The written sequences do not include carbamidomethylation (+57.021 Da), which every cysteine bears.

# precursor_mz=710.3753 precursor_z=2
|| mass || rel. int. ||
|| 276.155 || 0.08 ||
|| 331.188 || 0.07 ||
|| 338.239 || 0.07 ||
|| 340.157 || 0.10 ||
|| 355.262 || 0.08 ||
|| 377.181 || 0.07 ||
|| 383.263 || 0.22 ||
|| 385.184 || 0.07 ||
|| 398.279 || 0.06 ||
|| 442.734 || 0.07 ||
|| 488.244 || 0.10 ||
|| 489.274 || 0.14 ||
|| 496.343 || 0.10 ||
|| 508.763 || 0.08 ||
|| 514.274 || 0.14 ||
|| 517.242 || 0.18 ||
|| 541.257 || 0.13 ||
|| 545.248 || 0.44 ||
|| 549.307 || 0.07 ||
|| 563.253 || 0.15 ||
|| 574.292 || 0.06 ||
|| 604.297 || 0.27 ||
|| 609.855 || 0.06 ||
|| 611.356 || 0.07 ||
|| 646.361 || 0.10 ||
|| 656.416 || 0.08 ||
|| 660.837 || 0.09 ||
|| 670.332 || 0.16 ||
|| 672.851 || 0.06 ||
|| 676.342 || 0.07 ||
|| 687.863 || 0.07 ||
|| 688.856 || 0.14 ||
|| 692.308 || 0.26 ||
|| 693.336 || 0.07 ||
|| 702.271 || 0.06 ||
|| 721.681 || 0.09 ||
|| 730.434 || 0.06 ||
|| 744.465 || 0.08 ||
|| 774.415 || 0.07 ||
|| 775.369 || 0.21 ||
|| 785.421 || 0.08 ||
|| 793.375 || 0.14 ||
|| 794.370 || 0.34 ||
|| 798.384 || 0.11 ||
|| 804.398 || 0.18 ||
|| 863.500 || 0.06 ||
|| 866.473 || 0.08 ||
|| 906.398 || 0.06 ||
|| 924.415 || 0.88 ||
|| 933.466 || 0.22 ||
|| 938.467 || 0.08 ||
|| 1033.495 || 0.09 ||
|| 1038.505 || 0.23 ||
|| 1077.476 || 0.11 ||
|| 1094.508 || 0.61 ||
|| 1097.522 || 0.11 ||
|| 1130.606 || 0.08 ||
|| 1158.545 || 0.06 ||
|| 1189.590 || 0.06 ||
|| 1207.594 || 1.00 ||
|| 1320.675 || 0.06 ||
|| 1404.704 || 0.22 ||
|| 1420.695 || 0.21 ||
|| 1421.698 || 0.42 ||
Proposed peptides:
1. VILGLMTFGPDEK	0.99
Monoisotopic mass: 1418.7479 Da
Matched intensity: 47%
Taxon: Periconia digitata
Order taken from the database: P10-D11, E12-K13
Peak assignments:
1207.594,y11
924.415,y8
1094.508,y10
545.248,y5
604.297,y11^2+
692.308,y6
383.263,b4
775.369,y7-H2O
793.375,y7
1077.476,y10-NH3
496.343,b5
488.244,y4
660.837,y12^2+
276.155,y2
906.398,y8-H2O
1320.675,y12
1189.590,y11-H2O

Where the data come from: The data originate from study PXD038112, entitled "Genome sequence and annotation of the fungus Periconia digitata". The sample was taken from Periconia digitata. Proteins were proteolysed with trypsin. MS used: timsTOF Pro.